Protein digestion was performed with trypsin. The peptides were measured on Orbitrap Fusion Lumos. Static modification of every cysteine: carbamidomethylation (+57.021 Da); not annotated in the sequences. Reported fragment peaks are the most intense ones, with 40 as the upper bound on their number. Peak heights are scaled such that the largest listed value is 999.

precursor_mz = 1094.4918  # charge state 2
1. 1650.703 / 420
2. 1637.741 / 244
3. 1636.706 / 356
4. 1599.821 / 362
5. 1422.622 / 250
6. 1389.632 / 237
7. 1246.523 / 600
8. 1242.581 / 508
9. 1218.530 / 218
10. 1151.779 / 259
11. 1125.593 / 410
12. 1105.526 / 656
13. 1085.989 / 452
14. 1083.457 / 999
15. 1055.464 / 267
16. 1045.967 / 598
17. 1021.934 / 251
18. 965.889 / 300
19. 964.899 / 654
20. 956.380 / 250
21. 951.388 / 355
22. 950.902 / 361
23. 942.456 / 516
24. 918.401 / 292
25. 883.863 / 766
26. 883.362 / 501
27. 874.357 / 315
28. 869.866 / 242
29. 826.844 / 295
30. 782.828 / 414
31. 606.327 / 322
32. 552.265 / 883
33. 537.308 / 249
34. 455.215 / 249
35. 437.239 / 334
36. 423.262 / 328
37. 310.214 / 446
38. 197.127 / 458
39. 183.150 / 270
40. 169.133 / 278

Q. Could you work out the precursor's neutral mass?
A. In daltons, 2186.969, from (m/z − 1.00728) × 2.

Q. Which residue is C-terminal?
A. It is lysine (K).

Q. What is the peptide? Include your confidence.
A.
  PPLEDSCFHYGFNSNYLK (0.99)

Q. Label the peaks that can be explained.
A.
- 423.262: y3
- 437.239: b4
- 455.215: int. PLED
- 537.308: y4
- 552.265: b5
- 606.327: y5-H2O
- 782.828: b13++
- 874.357: b15-H2O++
- 883.362: b15++
- 883.863: b15++ iso1
- 942.456: y8
- 956.380: b16-NH3++
- 964.899: b16++
- 1045.967: y17++
- 1055.464: a9
- 1083.457: b9
- 1085.989: parent-NH3++
- 1105.526: y9
- 1218.530: a10
- 1242.581: y10
- 1246.523: b10
- 1389.632: y11
- 1636.706: y13

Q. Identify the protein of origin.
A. Epoxide hydrolase 1 (EPHX1, P07099), residues 74 to 91.

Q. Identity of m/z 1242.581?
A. For m/z 1242.581, the assignment is y10: the last 10 residues (HYGFNSNYLK), charge 1+.